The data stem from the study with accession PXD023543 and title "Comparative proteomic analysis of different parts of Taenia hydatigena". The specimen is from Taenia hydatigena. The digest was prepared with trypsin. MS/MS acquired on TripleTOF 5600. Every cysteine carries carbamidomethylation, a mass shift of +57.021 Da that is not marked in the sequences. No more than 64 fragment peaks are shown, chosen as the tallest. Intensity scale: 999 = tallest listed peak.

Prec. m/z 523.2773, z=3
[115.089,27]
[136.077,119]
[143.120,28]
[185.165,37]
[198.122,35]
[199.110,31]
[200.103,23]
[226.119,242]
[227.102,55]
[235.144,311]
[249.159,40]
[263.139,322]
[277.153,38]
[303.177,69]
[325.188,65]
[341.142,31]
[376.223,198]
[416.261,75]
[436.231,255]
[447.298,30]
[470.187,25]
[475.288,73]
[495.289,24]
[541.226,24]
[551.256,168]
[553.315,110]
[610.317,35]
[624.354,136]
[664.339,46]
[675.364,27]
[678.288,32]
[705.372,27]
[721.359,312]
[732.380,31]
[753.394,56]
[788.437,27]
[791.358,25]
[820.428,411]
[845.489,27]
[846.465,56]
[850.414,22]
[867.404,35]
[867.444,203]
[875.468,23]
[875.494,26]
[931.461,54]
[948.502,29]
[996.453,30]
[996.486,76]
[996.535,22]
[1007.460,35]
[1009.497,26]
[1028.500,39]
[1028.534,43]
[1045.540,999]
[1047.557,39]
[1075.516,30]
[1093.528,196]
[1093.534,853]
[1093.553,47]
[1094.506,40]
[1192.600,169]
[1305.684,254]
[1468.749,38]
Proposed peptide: VYLVPENEAHLGAR, 0.99
Mods: none | Monoisotopic mass: 1566.8154 Da | Explained intensity: 48% | Bonds covered: 11 of 13 | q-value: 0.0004 | Observed mass: 1566.810 Da
Peak labels:
1093.53: y10
263.14: b2
235.14: a2
1305.68: y12
867.44: y8
376.22: b3
1192.60: y11
624.35: y6
136.08: Imm-Y
553.32: y5
996.49: y9
416.26: y4
475.29: b4
303.18: y3
753.39: y7
227.10: int. PE
249.16: int. YL-CO
1468.75: y13
277.15: int. YL
341.14: int. PEN
1075.52: y10-H2O
447.30: a4
470.19: int. PENE
541.23: int. PENEA
850.41: y8-NH3